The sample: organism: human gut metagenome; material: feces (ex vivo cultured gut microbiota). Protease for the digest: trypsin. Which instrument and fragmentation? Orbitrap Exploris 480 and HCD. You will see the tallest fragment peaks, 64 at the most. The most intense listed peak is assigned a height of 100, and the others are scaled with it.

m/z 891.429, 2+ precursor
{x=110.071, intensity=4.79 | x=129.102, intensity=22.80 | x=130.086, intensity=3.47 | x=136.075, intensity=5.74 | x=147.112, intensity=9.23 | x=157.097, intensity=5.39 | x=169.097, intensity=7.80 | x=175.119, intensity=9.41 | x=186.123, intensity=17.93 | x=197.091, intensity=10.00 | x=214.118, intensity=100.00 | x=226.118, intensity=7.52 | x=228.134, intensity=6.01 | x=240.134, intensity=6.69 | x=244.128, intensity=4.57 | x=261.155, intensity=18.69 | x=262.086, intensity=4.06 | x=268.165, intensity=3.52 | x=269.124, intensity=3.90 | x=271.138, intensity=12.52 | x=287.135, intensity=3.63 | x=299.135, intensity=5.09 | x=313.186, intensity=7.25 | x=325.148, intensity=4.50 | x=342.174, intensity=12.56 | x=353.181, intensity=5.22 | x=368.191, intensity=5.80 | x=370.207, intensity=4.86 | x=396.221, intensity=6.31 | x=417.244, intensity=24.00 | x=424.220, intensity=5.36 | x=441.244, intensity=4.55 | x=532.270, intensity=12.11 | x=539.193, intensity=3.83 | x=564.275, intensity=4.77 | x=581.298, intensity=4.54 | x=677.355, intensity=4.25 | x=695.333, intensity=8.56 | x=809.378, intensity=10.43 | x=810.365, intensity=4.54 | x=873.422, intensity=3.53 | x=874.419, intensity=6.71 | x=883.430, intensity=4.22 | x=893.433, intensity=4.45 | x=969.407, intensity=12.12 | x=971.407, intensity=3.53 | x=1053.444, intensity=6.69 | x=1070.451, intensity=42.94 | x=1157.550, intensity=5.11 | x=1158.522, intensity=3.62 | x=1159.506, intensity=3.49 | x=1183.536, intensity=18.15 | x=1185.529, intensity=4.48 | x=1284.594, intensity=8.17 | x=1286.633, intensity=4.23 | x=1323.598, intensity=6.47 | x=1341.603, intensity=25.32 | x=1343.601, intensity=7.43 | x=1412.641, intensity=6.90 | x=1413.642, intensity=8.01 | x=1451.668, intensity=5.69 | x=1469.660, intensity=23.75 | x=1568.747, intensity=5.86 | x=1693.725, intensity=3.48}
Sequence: VNVGAGTITC[Carbamidomethyl]NYDGVNK
Match confidence: 0.99
Modified residues: carbamidomethylation on C10; Bonds covered: 14 of 16; Neutral mass: 1780.843 Da; Residues the ladder does not order: V1-N2, G14-V15
Interpreted peaks: [(214.118, "b2"), (1070.451, "y9"), (1341.603, "y12"), (417.244, "y4"), (1469.660, "y14"), (129.102, "y1-H2O"), (261.155, "y2"), (1183.536, "y10"), (186.123, "a2"), (342.174, "internal NVGA"), (271.138, "internal NVG"), (969.407, "y8"), (532.270, "y5"), (809.378, "y7"), (197.091, "b2-NH3"), (147.112, "y1"), (695.333, "y6"), (1284.594, "y11"), (1413.642, "y13 iso1"), (313.186, "b3"), (1412.641, "y13"), (1323.598, "y12-H2O"), (228.134, "internal VGA"), (136.075, "imm(Y)"), (157.097, "internal VG"), (424.220, "b5-NH3"), (353.181, "b4-NH3"), (370.207, "b4"), (244.128, "y2-NH3"), (441.244, "b5"), (581.298, "b7-H2O"), (262.086, "internal TC[Carbamidomethyl]"), (539.193, "internal TC[Carbamidomethyl]NY"), (287.135, "internal GAGT"), (130.086, "y1-NH3")]